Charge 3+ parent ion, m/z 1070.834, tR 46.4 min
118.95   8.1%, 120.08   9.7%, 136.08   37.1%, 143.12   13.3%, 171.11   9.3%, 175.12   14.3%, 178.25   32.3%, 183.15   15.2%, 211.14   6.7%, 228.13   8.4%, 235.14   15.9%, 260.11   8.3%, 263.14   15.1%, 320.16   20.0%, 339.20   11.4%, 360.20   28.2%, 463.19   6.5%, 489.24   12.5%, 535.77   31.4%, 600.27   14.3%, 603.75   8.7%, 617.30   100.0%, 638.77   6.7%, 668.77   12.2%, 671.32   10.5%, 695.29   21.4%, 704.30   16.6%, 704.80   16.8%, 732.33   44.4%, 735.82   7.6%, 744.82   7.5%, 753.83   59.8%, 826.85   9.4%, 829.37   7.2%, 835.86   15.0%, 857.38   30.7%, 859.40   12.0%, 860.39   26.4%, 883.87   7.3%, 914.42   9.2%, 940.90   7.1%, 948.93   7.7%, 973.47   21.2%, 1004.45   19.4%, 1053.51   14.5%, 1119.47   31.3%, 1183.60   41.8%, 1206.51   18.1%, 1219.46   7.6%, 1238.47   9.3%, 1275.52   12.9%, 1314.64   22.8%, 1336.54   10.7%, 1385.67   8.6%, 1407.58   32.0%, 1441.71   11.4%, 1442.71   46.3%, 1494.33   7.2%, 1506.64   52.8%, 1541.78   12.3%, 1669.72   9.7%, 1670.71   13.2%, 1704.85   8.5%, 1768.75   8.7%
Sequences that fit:
#1 AVFSHEGEFDSSNVYVGAMIPLQN(deam)QEGQR (98%)
Chemical formula: C139H208N38O48S | Calculated mass: 3209.4724 Da | Backbone bonds with an ion: 21 of 28 | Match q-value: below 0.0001 | Order taken from the database: A1-V2, F3-E6, G7-E8, S12-N13, G27-Q28
Assignments: Imm-F = 120.08, Imm-Y = 136.08, a2 = 143.12, b2 = 171.11, y1 = 175.12, internal IP-CO = 183.15, internal IP = 211.14, internal VGA = 228.13, internal VY-CO = 235.14, internal GAM = 260.11, internal VY = 263.14, internal YVG = 320.16, internal PLQ = 339.20, y3 = 360.20, y4 = 489.24, y9++ = 535.77, y5-NH3 = 600.27, b11++ = 603.75, y5 = 617.30, b6 = 671.32, b13-H2O++ = 695.29, b13++ = 704.30, b13++ 13C = 704.80, y6 = 732.33, b14-H2O++ = 744.82, b14++ = 753.83, b15-NH3++ = 826.85, b8 = 857.38, y7 = 860.39, b18++ = 948.93, y8 = 973.47, b9 = 1004.45, b10 = 1119.47, y10 = 1183.60, b11 = 1206.51, b12-H2O = 1275.52, y11 = 1314.64, y12 = 1385.67, b13 = 1407.58, y13 = 1442.71, b14 = 1506.64, y14 = 1541.78, b15 = 1669.72, b15 13C = 1670.71, y15 = 1704.85

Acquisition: Sample species: Prevotella intermedia ATCC 25611 = DSM 20706. Peptides were generated by digestion with trypsin. The spectra come from Orbitrap Fusion Lumos, and fragmentation was by HCD.